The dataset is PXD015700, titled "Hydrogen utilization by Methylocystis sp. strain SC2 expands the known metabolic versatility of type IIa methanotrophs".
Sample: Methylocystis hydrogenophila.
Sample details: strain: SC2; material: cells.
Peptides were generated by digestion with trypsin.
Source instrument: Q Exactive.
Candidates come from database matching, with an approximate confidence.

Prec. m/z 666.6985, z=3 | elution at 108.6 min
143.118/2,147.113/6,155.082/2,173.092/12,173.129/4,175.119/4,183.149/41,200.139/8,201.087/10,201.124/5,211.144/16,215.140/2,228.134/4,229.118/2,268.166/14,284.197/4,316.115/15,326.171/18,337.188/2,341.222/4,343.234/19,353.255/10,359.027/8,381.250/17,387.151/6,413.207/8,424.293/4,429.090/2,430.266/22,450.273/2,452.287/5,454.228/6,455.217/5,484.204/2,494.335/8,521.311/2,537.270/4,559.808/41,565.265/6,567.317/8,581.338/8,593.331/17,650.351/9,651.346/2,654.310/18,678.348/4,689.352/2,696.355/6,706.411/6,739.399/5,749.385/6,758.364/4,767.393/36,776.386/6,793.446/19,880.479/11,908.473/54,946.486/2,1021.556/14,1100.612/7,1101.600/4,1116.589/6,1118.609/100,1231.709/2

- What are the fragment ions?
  {"147.113": "y1", "343.234": "y3", "430.266": "y4", "593.331": "y5", "706.411": "y6", "793.446": "y7", "908.473": "y8", "1021.556": "y9", "1118.609": "y10", "559.808": "y10(2+)", "201.087": "b2", "316.115": "b3", "387.151": "b4", "484.204": "b5", "654.310": "b7", "767.393": "b8", "880.479": "b9", "749.385": "b8-18", "173.092": "a2", "739.399": "a8", "173.129": "int(SL-28)", "183.149": "int(PI-28)", "201.124": "int(SL)", "211.144": "int(PI)", "229.118": "int(ID)", "268.166": "int(PIG)", "284.197": "int(IGL)", "326.171": "int(PID)", "381.250": "int(PIGL)", "494.335": "int(PIGLI)", "689.352": "int(PIDSLY)"}

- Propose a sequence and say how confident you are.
  AEDAPIGLIPIDSLYSPVK
Confidence: secure, 99%
Runners-up: none in contention